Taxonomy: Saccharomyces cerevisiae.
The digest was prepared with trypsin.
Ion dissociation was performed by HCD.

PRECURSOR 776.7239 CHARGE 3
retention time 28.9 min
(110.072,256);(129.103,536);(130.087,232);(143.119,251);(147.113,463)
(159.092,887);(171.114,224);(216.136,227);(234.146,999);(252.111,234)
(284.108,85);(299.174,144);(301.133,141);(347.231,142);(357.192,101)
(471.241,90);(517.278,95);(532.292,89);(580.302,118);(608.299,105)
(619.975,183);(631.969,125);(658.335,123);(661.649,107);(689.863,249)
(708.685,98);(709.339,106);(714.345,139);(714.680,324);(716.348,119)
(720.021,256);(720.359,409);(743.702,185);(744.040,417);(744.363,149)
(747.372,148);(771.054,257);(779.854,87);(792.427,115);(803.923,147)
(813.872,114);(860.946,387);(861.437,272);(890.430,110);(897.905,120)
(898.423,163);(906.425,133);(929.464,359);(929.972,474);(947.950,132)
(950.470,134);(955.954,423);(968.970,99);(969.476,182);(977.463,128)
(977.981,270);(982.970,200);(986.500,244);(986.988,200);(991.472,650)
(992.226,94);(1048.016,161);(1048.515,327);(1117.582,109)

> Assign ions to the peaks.
147.113 [y(1) +K] | 234.146 [y(2) +S] | 347.231 [y(3) +I] | 792.427 [y(7)] | 689.863 [y(12)^2] | 747.372 [y(13)^2 +D] | 803.923 [y(14)^2 +L] | 860.946 [y(15)^2 +N] | 929.464 [y(16)^2 +H] | 986.500 [y(17)^2 +N] | 720.021 [y(18)^3 +W] | 743.702 [y(19)^3 +A] | 171.114 [b(2) +VA] | 357.192 [b(3) +W] | 471.241 [b(4) +N] | 608.299 [b(5) +H] | 950.470 [b(8) +NLD] | 955.954 [b(16)^2] | 991.472 [b(17)^2 +A] | 1048.016 [b(18)^2 +I] | 129.103 [y(1)-H2O] | 130.087 [y(1)-NH3] | 216.136 [y(2)-H2O] | 977.981 [y(17)-NH3^2] | 890.430 [b(15)-NH3^2] | 982.970 [b(17)-NH3^2] | 143.119 [a(2)] | 580.302 [a(5)] | 771.054 [parent-NH3^3] | 252.111 [int. NH] | 299.174 [int. NAI] | 301.133 [int. WN] | 110.072 [imm H] | 159.092 [imm W] | 720.359 [y(18)^3+i] | 744.040 [y(19)^3+i] | 929.972 [y(16)^2+i] | 1048.515 [b(18)^2+i]

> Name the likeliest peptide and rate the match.
VAWNHNLDTNTNRPYNAISK, probability 99%